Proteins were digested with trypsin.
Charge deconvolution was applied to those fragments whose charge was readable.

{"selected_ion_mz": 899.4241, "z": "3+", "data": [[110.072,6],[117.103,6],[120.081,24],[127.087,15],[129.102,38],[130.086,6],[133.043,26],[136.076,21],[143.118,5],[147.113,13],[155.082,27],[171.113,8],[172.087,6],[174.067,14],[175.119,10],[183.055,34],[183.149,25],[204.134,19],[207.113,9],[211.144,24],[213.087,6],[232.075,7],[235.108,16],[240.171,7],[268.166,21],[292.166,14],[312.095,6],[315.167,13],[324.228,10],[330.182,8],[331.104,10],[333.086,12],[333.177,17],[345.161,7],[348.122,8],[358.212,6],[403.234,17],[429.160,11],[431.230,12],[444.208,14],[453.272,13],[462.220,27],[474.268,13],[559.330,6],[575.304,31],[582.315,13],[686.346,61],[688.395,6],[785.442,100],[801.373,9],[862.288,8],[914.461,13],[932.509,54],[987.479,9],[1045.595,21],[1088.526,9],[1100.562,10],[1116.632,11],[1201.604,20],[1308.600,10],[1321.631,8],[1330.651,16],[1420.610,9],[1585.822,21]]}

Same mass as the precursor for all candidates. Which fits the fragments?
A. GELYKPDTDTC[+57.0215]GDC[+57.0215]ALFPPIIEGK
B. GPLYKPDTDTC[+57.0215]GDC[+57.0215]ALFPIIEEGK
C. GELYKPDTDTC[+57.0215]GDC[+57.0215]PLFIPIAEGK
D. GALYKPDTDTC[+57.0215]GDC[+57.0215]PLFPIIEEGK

B = GPLYKPDTDTC[+57.0215]GDC[+57.0215]ALFPIIEEGK.

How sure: confident, 99%
Peak annotations:
| m/z | ion |
|---|---|
| 120.081 | imm. F |
| 127.087 | a2 |
| 129.102 | y1-H2O |
| 130.086 | y1-NH3 |
| 133.043 | imm. C(cam) |
| 136.076 | imm. Y |
| 147.113 | y1 |
| 155.082 | b2 |
| 183.149 | int(PL-CO) |
| 204.134 | y2 |
| 211.144 | int(PL) |
| 213.087 | int(PD) |
| 232.075 | int(C[+57.0215]A) |
| 240.171 | a3 |
| 268.166 | b3 |
| 292.166 | int(YK) |
| 315.167 | y3-H2O |
| 324.228 | int(PII) |
| 333.086 | int(C[+57.0215]GD) |
| 333.177 | y3 |
| 345.161 | int(C[+57.0215]AL) |
| 358.212 | int(LFP) |
| 403.234 | a4 |
| 429.160 | int(PDTD) |
| 431.230 | b4 |
| 444.208 | y4-H2O |
| 453.272 | int(PIIE) |
| 462.220 | y4 |
| 559.330 | b5 |
| 575.304 | y5 |
| 582.315 | int(PIIEE) |
| 688.395 | y6 |
| 785.442 | y7 |
| 932.509 | y8 |
| 987.479 | b9 |
| 1045.595 | y9 |
| 1088.526 | b10 |
| 1116.632 | y10 |
| 1420.610 | b13 |